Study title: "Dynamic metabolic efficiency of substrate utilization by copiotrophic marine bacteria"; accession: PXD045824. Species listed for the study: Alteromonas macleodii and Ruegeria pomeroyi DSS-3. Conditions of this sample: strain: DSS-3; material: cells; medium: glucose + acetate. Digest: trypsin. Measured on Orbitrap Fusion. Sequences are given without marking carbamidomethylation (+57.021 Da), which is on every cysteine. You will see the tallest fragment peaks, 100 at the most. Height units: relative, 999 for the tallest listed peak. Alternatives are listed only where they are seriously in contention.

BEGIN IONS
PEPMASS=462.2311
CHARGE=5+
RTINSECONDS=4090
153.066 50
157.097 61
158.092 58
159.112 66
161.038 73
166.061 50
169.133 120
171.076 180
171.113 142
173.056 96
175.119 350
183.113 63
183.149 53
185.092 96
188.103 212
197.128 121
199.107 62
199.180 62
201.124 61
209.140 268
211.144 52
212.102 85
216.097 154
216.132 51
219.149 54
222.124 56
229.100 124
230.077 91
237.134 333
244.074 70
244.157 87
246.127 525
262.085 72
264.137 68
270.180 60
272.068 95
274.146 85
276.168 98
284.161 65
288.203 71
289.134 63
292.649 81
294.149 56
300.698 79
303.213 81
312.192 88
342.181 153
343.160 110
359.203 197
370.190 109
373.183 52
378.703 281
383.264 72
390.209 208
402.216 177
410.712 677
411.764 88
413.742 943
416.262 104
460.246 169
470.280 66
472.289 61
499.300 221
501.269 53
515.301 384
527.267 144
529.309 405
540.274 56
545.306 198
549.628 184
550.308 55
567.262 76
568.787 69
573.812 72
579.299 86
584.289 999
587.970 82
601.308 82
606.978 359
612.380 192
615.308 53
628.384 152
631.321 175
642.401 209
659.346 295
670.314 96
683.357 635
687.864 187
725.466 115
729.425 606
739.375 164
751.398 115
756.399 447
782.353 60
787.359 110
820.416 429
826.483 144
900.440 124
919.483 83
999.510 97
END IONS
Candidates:
  NTCIGDGSKLDNLVHVGHNTR: 99%
Formula: C94H155N33O33S; Calculated monoisotopic mass: 2306.1186 Da; Precursor error: +0.2 ppm; Intensity explained: 36%; Cleavages seen: 15 of 20; Taxon: Ruegeria pomeroyi; Residues the ladder does not order: N1-T2, C3-I4, G7-K9, N12-L13
Ion assignments:
ion	m/z
y(1)-NH3+	158.092
y(1)+	175.119
a(2)+	188.103
b(2)+	216.097
int(GDG)	230.077
y(4)++	264.137
y(7)+++	274.146
y(2)+	276.168
y(5)++	292.649
y(6)++	342.181
int(LDN)	343.160
y(3)-NH3+	373.183
y(3)+	390.209
y(7)++	410.712
y(8)++	460.246
y(4)+	527.267
y(15)+++	549.628
y(5)-NH3+	567.262
y(10)++	573.812
y(5)+	584.289
y(16)+++	587.970
y(17)+++	606.978
y(11)++	631.321
y(6)+	683.357
y(12)++	687.864
y(7)+	820.416
y(8)+	919.483